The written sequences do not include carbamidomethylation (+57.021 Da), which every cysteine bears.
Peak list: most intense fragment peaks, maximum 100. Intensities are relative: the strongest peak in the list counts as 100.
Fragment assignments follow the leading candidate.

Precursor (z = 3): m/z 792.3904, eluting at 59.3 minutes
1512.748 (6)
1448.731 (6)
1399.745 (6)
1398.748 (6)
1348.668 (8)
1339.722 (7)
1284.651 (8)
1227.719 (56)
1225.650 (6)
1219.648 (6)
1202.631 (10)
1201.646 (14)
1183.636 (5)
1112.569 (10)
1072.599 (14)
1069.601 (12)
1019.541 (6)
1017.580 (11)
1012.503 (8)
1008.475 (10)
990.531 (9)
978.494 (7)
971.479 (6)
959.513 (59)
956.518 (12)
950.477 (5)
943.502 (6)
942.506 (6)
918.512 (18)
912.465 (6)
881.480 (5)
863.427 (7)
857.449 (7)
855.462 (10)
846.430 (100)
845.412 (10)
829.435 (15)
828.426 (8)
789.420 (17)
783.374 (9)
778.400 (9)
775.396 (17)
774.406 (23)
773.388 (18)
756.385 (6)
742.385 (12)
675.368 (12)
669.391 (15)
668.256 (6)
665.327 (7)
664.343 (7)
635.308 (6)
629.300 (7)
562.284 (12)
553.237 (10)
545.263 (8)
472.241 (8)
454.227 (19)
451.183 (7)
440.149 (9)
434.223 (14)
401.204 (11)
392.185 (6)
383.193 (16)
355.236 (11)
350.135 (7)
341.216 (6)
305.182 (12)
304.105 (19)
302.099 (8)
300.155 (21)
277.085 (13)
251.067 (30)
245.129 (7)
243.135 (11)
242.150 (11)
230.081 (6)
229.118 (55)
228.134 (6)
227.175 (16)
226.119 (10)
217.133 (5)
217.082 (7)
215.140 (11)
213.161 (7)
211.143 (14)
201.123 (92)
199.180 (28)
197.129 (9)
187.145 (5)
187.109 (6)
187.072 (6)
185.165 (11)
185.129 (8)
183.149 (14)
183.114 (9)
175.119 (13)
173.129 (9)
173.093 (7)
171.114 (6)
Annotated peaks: {"175.119": "y1", "629.300": "y5", "742.385": "y6", "855.462": "y7", "956.518": "y8", "1069.601": "y9", "1398.748": "y12", "857.449": "y15++", "187.072": "b2", "302.099": "b3", "1399.745": "y12 13C"}
Suggested sequence: DADFNVDSLSEIITLITSHER [90%]
Calculated mass: 2374.1652 Da
Precursor mass error: -6.7 ppm
Cleavages seen: 10 of 20
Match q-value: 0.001
Protein match: Uncharacterized protein (pdam_00000161, A0A3M6UX21)
Measured neutral mass: 2374.149 Da
Probably co-isolated: DLATAYDIYM[Oxidation]ELIGNLQEGTK/3 at m/z 792.05, with b2 229.118, b3 300.155, y3 305.182, b4 401.204, y4 434.223, b5 472.241, y5 562.284, b6 635.308, y6 675.368, y8 846.430, y9 959.513, y10 1072.599, y11 1201.646

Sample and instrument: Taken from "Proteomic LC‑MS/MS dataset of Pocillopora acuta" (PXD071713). Species: Pocillopora acuta. Sample conditions: material: whole larvae (pool of 10); time: planula larva. Peptides were generated by digestion with trypsin. Fragmentation was carried out by HCD, with Q Exactive HF as the instrument.